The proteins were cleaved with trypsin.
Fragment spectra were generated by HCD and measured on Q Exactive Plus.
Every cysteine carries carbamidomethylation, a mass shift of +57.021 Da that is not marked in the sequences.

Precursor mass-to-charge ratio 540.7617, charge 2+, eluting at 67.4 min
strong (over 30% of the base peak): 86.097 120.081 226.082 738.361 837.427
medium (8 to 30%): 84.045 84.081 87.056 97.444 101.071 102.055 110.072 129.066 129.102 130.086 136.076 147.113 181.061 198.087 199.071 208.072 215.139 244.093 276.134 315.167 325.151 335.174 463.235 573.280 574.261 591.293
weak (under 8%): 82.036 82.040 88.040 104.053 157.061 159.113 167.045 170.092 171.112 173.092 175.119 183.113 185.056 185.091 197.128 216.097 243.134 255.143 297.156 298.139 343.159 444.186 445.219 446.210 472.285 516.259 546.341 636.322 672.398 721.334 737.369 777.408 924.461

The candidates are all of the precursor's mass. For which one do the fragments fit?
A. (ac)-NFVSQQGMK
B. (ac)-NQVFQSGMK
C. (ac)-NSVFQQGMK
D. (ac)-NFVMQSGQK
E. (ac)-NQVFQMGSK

Option C: (ac)-NSVFQQGMK. Matched b and y ions per candidate: 6 for A, 4 for B, 10 for C, 3 for D and 3 for E.

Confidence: good
Fragment annotation:
84.045,immonium Q-NH3
84.081,immonium K-NH3
87.056,immonium N
101.071,immonium Q
104.053,immonium M
120.081,immonium F
129.066,a1
129.102,y1-H2O
130.086,y1-NH3
147.113,y1
157.061,b1
216.097,a2
226.082,b2-H2O
244.093,b2
276.134,internal-FQ
315.167,a3
325.151,b3-H2O
335.174,y3
343.159,b3
445.219,y4-H2O
446.210,y4-NH3
463.235,y4
574.261,y5-NH3
591.293,y5
721.334,y6-NH3
738.361,y6
837.427,y7
924.461,y8